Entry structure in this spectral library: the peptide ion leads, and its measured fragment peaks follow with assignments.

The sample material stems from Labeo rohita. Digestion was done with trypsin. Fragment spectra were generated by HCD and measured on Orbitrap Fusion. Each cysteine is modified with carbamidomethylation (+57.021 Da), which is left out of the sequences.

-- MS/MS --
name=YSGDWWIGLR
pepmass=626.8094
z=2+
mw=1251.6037
|n|mz|abundance|label|
|:---|:---|:---|:---|
|1|102.683|3||
|2|114.325|4||
|3|120.079|14||
|4|129.101|8||
|5|130.063|4||
|6|136.074|39|immonium Y|
|7|147.111|8||
|8|151.921|4||
|9|159.091|8|immonium W|
|10|173.090|8||
|11|173.464|100||
|12|173.484|69||
|13|175.117|11|y1|
|14|177.923|5||
|15|178.085|6||
|16|187.106|6||
|17|193.096|13||
|18|223.106|15|a2|
|19|251.102|7|b2|
|20|260.084|6|internal SGD|
|21|286.137|7||
|22|311.142|7||
|23|345.221|8|y3|
|24|362.872|6||
|25|406.872|6||
|26|440.258|7||
|27|458.308|10|y4|
|28|644.379|8|y5|
|29|651.304|8||
|30|795.936|9||
|31|830.457|14|y6|
|32|966.505|7||
|33|967.471|7||
|34|1002.496|15|y8|
|35|1077.635|6||
|36|1089.535|22|y9|
Est. probability: 0.99

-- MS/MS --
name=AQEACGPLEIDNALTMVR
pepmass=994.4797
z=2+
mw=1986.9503
|n|mz|abundance|label|
|:---|:---|:---|:---|
|1|120.080|7||
|2|129.101|8||
|3|136.074|7||
|4|138.054|5||
|5|147.112|7||
|6|173.127|24||
|7|173.459|19||
|8|173.477|100||
|9|175.118|22|y1|
|10|181.059|6||
|11|183.075|13|b2-NH3|
|12|183.146|6||
|13|199.140|7||
|14|200.102|46|b2|
|15|201.122|26||
|16|242.149|7||
|17|245.076|11||
|18|273.070|7||
|19|274.186|7|y2|
|20|312.116|7|b3-NH3|
|21|314.206|16||
|22|329.143|31|b3|
|23|343.105|6||
|24|357.247|12||
|25|374.115|9||
|26|400.181|17|b4|
|27|402.113|10||
|28|405.225|13|y3|
|29|506.274|15|y4|
|30|529.241|6||
|31|531.155|8||
|32|600.291|7||
|33|679.411|17||
|34|683.215|13||
|35|690.394|7|y6|
|36|701.222|7||
|37|737.338|7||
|38|751.295|7||
|39|772.263|16||
|40|804.424|19|y7|
|41|889.394|8||
|42|919.456|28|y8|
|43|989.475|7||
|44|1032.538|32|y9|
|45|1112.607|13||
|46|1150.511|8||
|47|1161.573|22|y10|
|48|1176.514|8||
|49|1212.010|9||
|50|1227.644|16||
|51|1262.545|16||
|52|1326.737|8||
|53|1336.104|8||
|54|1336.578|8||
|55|1371.715|26|y12|
|56|1372.713|30|y12 M+1|
|57|1428.729|33|y13|
|58|1429.737|36|y13 M+1|
|59|1476.737|13||
|60|1477.754|19||
|61|1478.724|11||
|62|1548.783|8||
|63|1588.763|17|y14|
|64|1589.767|19|y14 M+1|
Est. probability: 0.99

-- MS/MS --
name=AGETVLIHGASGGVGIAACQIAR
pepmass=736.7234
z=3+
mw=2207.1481
|n|mz|abundance|label|
|:---|:---|:---|:---|
|1|101.070|7|a2|
|2|102.054|6|immonium E|
|3|110.071|9|immonium H|
|4|120.080|17||
|5|129.065|9|b2|
|6|129.101|24||
|7|136.074|15||
|8|143.117|20|internal GI-CO|
|9|147.111|10||
|10|157.132|7||
|11|159.075|8|internal AS|
|12|167.092|18||
|13|171.111|9|internal GI|
|14|173.127|8|internal TV-CO|
|15|173.463|40||
|16|173.482|37||
|17|175.118|18|y1|
|18|187.070|11|internal GE|
|19|201.122|6|internal TV|
|20|212.102|11||
|21|215.137|11||
|22|242.147|13|internal QI|
|23|243.132|11||
|24|246.155|12|y2|
|25|280.174|18||
|26|308.169|13|internal IHG|
|27|324.164|8|y5++|
|28|359.236|7|y3|
|29|395.198|7|y7++|
|30|440.210|12|b5-H2O|
|31|487.294|8|y4|
|32|611.327|8||
|33|644.826|7|b15-H2O++|
|34|647.325|42|y5|
|35|651.802|12||
|36|652.309|13||
|37|663.296|9||
|38|718.362|65|y6|
|39|720.373|8||
|40|762.884|8|y16++|
|41|763.383|8|y16++ M+1|
|42|789.397|100|y7|
|43|792.421|7||
|44|821.440|6|b8|
|45|849.448|9||
|46|849.927|12||
|47|850.435|13||
|48|878.457|12|b9|
|49|891.409|8||
|50|902.472|10|y8|
|51|951.521|8||
|52|959.498|55|y9|
|53|1096.522|11||
|54|1115.475|12||
|55|1116.494|9||
|56|1129.468|6||
|57|1150.572|30|b13|
|58|1151.560|10||
|59|1164.619|28||
|60|1172.601|9|y12|
|61|1228.548|9||
|62|1249.631|15|b14|
|63|1277.716|10||
|64|1306.661|40|b15|
Est. probability: 0.99

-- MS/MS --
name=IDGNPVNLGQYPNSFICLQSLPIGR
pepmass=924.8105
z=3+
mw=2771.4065
|n|mz|abundance|label|
|:---|:---|:---|:---|
|1|120.079|12|immonium F|
|2|129.101|4||
|3|133.041|4|immonium C(cam)|
|4|136.074|10|immonium Y|
|5|173.461|7||
|6|173.480|14||
|7|175.117|5|y1|
|8|200.137|4|internal NL-CO|
|9|212.101|11|internal NP|
|10|228.132|12|internal NL|
|11|229.116|4|b2|
|12|232.138|17|y2|
|13|246.124|8|internal IC-CO|
|14|274.119|10|internal IC|
|15|281.121|11|internal PNS-H2O|
|16|287.094|4|internal DGN|
|17|299.132|9|internal PNS|
|18|311.168|11|internal NPV|
|19|327.199|10|internal VNL|
|20|400.180|14|b4|
|21|401.178|5||
|22|402.178|7|internal CLQ|
|23|416.125|5||
|24|418.203|4||
|25|424.255|8|internal PVNL|
|26|425.248|7|y4-NH3|
|27|428.190|5||
|28|442.273|100|y4|
|29|446.199|6|internal GQYP|
|30|555.357|20|y5|
|31|559.279|4|internal PNSFI|
|32|579.275|6|b6-NH3|
|33|596.301|8|b6|
|34|600.244|4||
|35|642.388|40|y6|
|36|693.315|8|b7-NH3|
|37|710.342|14|b7|
|38|726.841|5||
|39|735.850|5||
|40|753.419|6|y7-NH3|
|41|770.445|42|y7|
|42|772.401|5||
|43|783.533|4||
|44|801.422|8|y14++|
|45|806.397|8|b8-NH3|
|46|823.424|15|b8|
|47|880.443|5|b9|
|48|883.524|25|y8|
|49|968.604|4||
|50|991.476|6|b10-NH3|
|51|1008.500|14|b10|
|52|1026.535|5|y9-NH3|
|53|1043.557|58|y9|
|54|1153.559|4|b11-H2O|
|55|1154.542|13|b11-NH3|
|56|1156.634|28|y10|
|57|1171.563|24|b11|
|58|1195.728|5||
|59|1282.769|5||
|60|1303.705|8|y11|
|61|1390.728|5|y12|
|62|1410.810|8||
|63|1523.897|4||
|64|1601.832|7|y14|
Est. probability: 0.99